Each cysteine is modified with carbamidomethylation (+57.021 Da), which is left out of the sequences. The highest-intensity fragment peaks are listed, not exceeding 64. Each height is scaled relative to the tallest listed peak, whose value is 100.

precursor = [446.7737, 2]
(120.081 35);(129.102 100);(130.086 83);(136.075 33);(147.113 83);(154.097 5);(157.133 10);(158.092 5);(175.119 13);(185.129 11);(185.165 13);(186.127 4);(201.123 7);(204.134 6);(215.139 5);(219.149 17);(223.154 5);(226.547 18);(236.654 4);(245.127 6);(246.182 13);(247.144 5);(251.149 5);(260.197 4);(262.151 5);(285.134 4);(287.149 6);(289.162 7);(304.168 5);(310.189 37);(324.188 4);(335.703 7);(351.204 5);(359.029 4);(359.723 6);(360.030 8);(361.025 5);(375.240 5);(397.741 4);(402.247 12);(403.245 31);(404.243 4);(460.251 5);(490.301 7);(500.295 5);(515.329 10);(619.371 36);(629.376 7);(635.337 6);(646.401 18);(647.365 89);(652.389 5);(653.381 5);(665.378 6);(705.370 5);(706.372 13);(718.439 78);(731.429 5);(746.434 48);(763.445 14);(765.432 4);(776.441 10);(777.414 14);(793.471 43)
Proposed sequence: VFRPFVK
Estimated probability: 99%
Modifications: none
Chemical formula: C45H69N11O8
Protein match: Pyruvate synthase subunit PorA (Ferpe_1201, H9UCP6)
Observed mass: 891.533 Da
Residues whose order the peaks leave open: none
Assigned peaks:
  129.10 y(1)-18
  647.37 b(5)
  147.11 y(1)
  130.09 y(1)-17
  718.44 a(6)
  746.43 b(6)
  793.47 y(6)
  619.37 a(5)
  120.08 imm F
  403.25 b(3)
  646.40 y(5)
  219.15 a(2)
  246.18 y(2)
  776.44 y(6)-17
  629.38 y(5)-17
  490.30 y(4)
  245.13 int(PF)
  247.14 b(2)
  375.24 y(3)-18
  500.30 b(4)
  324.19 b(5)(2+)

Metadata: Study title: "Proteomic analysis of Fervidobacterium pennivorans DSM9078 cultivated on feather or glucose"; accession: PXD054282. Derived from Fervidobacterium pennivorans DSM 9078. Recorded for this sample: strain: DSM 9078; genome: CP003260. The protease used was trypsin. Mass spectrometer used: Orbitrap Exploris 480.